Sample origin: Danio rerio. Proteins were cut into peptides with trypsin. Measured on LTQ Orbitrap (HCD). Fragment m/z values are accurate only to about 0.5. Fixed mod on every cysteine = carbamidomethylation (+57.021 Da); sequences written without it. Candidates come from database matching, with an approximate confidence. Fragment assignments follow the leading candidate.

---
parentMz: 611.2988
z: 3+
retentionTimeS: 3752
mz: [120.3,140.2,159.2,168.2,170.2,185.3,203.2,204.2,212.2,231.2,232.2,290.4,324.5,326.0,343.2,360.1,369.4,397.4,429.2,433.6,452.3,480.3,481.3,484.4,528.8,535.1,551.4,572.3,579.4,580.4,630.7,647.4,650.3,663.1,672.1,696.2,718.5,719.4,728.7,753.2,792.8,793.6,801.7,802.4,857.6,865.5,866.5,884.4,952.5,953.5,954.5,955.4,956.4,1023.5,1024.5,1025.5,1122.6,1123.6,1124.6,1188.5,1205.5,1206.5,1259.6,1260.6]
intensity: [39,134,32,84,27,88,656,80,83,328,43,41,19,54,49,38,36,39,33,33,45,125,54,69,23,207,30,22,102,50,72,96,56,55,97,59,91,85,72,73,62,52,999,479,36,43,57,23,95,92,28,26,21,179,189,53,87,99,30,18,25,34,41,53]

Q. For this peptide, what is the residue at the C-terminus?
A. That is lysine (K).

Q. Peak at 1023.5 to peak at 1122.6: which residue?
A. Gap: 99.1 | Match: valine (V) | Residue mass: 99.1

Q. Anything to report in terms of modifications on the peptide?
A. The answer is no.

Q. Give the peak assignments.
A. 397.4 y3, 647.4 y5, 865.5 y7, 952.5 y8, 1023.5 y9, 1122.6 y10, 1259.6 y11, 801.7 y14++, 231.2 b2, 203.2 a2, 718.5 y6 or b13++

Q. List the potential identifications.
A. TEPNMHVASFAYSHIK [almost certain]

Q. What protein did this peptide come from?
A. Vitellogenin 6 precursor (vtg6, A0A8M1NG90), residues 588 to 603 (shared; other genes: 1).

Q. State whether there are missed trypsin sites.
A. None.

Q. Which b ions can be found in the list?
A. b2.